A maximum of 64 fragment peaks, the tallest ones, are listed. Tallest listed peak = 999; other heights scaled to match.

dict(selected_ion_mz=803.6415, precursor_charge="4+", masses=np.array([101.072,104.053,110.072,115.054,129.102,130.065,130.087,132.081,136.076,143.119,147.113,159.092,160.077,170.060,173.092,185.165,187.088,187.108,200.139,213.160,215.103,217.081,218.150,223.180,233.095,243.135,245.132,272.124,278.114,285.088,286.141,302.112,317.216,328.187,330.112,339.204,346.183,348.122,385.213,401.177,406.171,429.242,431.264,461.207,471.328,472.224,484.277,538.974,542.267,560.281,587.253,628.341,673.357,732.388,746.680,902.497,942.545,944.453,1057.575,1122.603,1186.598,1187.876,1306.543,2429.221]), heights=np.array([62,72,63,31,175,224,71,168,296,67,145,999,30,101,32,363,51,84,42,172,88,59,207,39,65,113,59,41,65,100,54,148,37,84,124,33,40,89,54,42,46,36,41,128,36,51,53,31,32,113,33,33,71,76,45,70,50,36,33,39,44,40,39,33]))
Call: LVDTMIVDGLWDVYNQYHM(ox)GITAENVAK, 0.45; LVDTMLVDGLWDVYNQYHM(ox)GITAENVAK, 0.45
I/L variants: identical fragment masses.
Peaks accounted for, assuming the first: 101.072 = imm Q | 104.053 = imm M | 110.072 = imm H | 129.102 = y1-H2O | 130.087 = y1-NH3 | 136.076 = imm Y | 147.113 = y1 | 159.092 = imm W | 173.092 = internal TA | 185.165 = a2 | 187.108 = internal VD-CO | 200.139 = y2-H2O | 213.160 = b2 | 215.103 = internal VD | 217.081 = internal DT | 218.150 = y2 | 233.095 = internal TM | 245.132 = internal MI | 272.124 = internal VDG | 278.114 = internal YN | 286.141 = internal DGL | 302.112 = internal WD | 317.216 = y3 | 328.187 = b3 | 330.112 = internal DTM-H2O | 348.122 = internal DTM | 406.171 = internal YNQ | 429.242 = b4 | 431.264 = y4 | 461.207 = internal DTMI | 542.267 = b5-H2O | 560.281 = b5 | 673.357 = b6 | 732.388 = y7 | 902.497 = y9 | 1057.575 = b10 | 1186.598 = y11

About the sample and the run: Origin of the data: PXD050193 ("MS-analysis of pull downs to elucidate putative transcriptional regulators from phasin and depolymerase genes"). The sample was sourced from Cupriavidus necator H16. Experimental condition: strain: Re2058/pCB113 (derived from H16); material: promoter pull-down eluate from crude protein extract; medium: mineral salts medium with canola oil and urea; treatment: promoter DNA pull-down. Protein cleavage by trypsin. For these measurements the instrument was Q Exactive HF. Fragment m/z values are singly charged equivalents where a charge could be assigned, and as recorded otherwise.